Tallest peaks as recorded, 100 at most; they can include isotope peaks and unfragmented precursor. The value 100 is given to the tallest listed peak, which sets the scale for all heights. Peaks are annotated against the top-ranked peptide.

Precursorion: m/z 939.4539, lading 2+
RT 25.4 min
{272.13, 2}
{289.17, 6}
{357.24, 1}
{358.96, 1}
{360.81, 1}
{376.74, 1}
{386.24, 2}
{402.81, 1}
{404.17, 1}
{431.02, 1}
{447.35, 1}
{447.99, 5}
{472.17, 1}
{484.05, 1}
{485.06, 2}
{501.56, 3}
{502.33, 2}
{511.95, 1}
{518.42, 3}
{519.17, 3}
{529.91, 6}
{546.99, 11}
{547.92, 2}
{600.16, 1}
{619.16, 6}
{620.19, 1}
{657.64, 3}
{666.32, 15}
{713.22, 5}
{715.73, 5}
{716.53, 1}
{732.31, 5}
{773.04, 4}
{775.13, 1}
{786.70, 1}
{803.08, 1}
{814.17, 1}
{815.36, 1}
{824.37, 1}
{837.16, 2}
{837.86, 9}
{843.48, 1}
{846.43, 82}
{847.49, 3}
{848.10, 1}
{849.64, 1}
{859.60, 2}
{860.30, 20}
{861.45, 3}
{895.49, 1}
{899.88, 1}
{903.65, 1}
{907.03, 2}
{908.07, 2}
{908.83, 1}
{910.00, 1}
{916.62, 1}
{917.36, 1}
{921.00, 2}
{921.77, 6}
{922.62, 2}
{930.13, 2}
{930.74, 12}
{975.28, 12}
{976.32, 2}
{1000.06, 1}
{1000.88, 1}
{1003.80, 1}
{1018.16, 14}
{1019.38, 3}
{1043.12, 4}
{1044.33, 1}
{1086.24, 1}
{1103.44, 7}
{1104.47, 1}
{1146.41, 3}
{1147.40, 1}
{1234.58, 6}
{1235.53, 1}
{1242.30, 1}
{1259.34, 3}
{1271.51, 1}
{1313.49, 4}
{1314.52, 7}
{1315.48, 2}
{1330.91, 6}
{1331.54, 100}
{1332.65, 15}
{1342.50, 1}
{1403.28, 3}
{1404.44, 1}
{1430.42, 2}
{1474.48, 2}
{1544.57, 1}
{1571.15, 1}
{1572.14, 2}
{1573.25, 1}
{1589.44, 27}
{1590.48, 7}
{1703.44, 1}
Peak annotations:
289.17  y2 +NR
619.16  y5 +TND
732.31  y6 +I
860.30  y8 +GA
975.28  y9 +D
1103.44  y10 +K
1234.58  y11 +M
1331.54  y12 +P
666.32  y12^2
715.73  y13^2 +V
773.04  y14^2 +N
846.43  y15^2 +F
447.99  b4
546.99  b5 +V
1018.16  b9
1146.41  b11 +GA
1259.34  b12 +I
1589.44  b15 +TND
1313.49  y12-H2O
1314.52  y12-NH3
837.86  y15-H2O^2 or y15-NH3^2
547.92  b5 iso1
620.19  y5 iso1
861.45  y8 iso1
976.32  y9 iso1
1104.47  y10 iso1
1147.40  b11 iso1
1235.53  y11 iso1
1315.48  y12-NH3 iso1
1332.65  y12 iso1
1590.48  b15 iso1
Proposed sequence: ADFNVPMKDGAITNDNR
Estimated confidence: 99%
Other candidates: none in contention
Mods: none; Monoisotopic mass: 1876.8738 Da; Mass error: +10.4 ppm; Share of listed intensity explained: 74%; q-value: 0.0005; Source protein: Phosphoglycerate kinase (pgk, A0A2T5IN96); Protein's organism: Trichococcus patagoniensis; Observed mass: 1876.893 Da; Order not fixed by the main ion series: A1-D2, G10-A11, T13-D15, N16-R17

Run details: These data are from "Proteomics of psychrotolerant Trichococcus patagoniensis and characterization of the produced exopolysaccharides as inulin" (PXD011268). Biological source: Trichococcus patagoniensis. The digestion used trypsin. Data were collected with CID fragmentation on LTQ Orbitrap. Fragment m/z values are accurate only to about 0.5.